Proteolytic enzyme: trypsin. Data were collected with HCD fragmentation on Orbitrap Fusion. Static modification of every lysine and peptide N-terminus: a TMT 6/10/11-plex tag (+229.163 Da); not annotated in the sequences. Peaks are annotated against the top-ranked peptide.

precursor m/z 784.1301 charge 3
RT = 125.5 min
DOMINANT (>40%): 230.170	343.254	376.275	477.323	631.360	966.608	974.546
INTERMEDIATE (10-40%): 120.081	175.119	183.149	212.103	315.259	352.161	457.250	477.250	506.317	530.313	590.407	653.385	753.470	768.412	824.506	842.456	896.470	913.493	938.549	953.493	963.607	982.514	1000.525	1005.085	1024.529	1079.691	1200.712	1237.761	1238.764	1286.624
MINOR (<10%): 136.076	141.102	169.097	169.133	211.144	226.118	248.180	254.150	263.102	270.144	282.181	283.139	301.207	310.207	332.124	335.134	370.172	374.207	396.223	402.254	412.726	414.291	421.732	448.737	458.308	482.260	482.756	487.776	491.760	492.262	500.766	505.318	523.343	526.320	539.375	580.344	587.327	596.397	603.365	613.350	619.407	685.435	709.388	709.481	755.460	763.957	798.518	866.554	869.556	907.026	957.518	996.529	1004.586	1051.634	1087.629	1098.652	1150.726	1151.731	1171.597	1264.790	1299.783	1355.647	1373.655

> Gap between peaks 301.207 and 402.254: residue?
The gap equals 101.047 and corresponds to threonine (T), which has a residue mass of 101.048.

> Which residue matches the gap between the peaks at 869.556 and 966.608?
The observed gap, 97.052, agrees with the residue mass of proline (P), 97.053.

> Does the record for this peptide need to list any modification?
None.

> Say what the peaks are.
175.119 [y1 +R] | 458.308 [y4 +ALV] | 685.435 [y6 +NL] | 798.518 [y7 +L] | 869.556 [y8 +A] | 966.608 [y9 +P] | 1079.691 [y10 +L] | 1150.726 [y11 +A] | 1237.761 [y12 +S] | 301.207 [b1 +A] | 402.254 [b2 +T] | 530.313 [b3 +Q] | 631.360 [b4 +T] | 842.456 [b6 +PN] | 913.493 [b7 +A] | 1000.525 [b8 +S] | 613.350 [b4-H2O] | 896.470 [b7-NH3] | 982.514 [b8-H2O] | 603.365 [a4] | 282.181 [int ALP] | 283.139 [int PNA] | 370.172 [int PNAS] | 396.223 [int PALN] | 580.344 [int PALNLA] | 230.170 [tag ion] | 1151.731 [y11 iso1] | 1238.764 [y12 iso1]

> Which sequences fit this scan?
ATQTPNASISALPALNLALVR (0.99)

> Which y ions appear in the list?
y1, y4, y6, y7, y8, y9, y10, y11 and y12.

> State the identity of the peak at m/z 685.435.
Identity of m/z 685.435: y6 - the last 6 residues (NLALVR), charge 1+.

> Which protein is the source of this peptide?
Probable NADH dehydrogenase [ubiquinone] iron-sulfur protein 7, mitochondrial (ND-20, Q9VXK7), residues 18 to 38.